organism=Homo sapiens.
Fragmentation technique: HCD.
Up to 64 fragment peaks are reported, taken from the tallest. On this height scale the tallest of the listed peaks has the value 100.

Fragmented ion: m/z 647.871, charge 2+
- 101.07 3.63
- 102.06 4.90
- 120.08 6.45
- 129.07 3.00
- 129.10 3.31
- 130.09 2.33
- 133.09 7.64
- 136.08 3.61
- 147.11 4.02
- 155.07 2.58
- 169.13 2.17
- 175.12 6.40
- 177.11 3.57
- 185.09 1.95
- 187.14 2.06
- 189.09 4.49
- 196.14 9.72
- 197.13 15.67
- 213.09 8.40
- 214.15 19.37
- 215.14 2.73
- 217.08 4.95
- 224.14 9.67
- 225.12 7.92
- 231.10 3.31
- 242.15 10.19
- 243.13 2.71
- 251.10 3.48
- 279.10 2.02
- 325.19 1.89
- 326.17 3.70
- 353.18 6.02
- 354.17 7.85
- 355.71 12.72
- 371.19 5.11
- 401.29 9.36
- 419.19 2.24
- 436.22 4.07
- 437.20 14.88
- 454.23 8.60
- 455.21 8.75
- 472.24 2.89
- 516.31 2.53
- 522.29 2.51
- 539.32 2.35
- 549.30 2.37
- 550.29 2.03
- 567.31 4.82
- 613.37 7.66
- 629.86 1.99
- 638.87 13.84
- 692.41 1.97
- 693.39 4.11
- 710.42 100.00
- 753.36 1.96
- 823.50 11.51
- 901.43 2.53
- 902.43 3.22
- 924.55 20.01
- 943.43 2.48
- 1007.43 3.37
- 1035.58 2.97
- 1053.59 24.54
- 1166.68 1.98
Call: QLETLPPDLLR
Probability: 0.99
Lower-ranked matches: nothing close
Share of listed intensity explained: 76% | Taxon: Homo sapiens
Peaks accounted for: 175.12 -> y1; 401.29 -> y3; 516.31 -> y4; 613.37 -> y5; 710.42 -> y6; 355.71 -> y6^2; 823.50 -> y7; 924.55 -> y8; 1053.59 -> y9; 1166.68 -> y10; 242.15 -> b2; 371.19 -> b3; 472.24 -> b4; 692.41 -> y6-H2O; 693.39 -> y6-NH3; 1035.58 -> y9-H2O; 224.14 -> b2-H2O; 225.12 -> b2-NH3; 353.18 -> b3-H2O; 354.17 -> b3-NH3; 454.23 -> b4-H2O; 455.21 -> b4-NH3; 567.31 -> b5-H2O; 101.07 -> a1; 214.15 -> a2; 638.87 -> prec-H2O^2; 185.09 -> internal PD-CO; 187.14 -> internal TL-CO; 197.13 -> internal TL-H2O; 213.09 -> internal PD; 215.14 -> internal TL; 231.10 -> internal ET; 243.13 -> internal LE; 326.17 -> internal PDL; 102.06 -> E immonium